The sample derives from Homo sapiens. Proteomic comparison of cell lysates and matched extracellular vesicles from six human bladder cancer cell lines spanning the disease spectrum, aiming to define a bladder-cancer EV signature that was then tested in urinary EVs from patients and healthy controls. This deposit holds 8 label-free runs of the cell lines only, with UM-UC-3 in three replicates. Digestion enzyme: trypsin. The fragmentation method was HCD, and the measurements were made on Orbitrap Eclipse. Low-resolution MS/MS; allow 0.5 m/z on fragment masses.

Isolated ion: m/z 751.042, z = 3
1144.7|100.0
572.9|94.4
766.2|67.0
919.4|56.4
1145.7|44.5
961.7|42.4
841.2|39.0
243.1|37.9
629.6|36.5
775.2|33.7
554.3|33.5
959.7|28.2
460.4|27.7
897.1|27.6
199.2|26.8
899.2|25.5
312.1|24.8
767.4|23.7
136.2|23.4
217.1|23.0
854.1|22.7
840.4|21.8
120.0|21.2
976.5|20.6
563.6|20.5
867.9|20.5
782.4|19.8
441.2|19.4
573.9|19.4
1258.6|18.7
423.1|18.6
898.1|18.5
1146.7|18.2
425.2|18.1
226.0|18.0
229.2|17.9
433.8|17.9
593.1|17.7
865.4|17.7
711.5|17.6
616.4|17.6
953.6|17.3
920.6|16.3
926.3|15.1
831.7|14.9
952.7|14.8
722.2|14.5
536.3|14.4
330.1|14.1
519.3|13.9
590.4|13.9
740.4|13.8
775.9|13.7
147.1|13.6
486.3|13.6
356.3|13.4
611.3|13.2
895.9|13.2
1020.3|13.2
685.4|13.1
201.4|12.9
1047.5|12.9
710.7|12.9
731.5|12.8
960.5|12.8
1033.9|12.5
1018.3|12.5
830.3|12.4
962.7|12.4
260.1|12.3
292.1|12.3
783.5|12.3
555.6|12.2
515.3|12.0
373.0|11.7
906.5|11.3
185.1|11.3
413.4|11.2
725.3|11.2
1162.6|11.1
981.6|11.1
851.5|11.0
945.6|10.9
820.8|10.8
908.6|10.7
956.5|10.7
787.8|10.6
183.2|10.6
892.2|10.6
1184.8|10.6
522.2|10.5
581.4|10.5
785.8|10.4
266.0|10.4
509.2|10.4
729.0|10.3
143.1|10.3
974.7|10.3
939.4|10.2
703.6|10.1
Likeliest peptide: ESLELMQYLPQHTIETYR
Estimated confidence: 0.99
Theoretical neutral mass: 2250.0991 Da
Protein match: Tumor protein 63 (TP63, Q9H3D4)
Protein positions: 419-436
Order not shown by the fragments: E1-S2, Q7-Y8, I14-R18
Marked peaks: Imm-Y (136.2) | b2+ (217.1) | b3+ (330.1) | b4-H2O+ (441.2) | b9++ (554.3) | y9++ (572.9) | y10++ (629.6) | y12++ (775.2) | y6+ (782.4) | y6+ M+1 (783.5) | b13++ (785.8) | y13++ (840.4) | y14++ (897.1) | y7+ (919.4) | y7+ M+1 (920.6) | y15++ (961.7) | b8-H2O+ (976.5) | y16++ (1018.3) | y8+ (1047.5) | y9+ (1144.7) | y9+ M+1 (1145.7)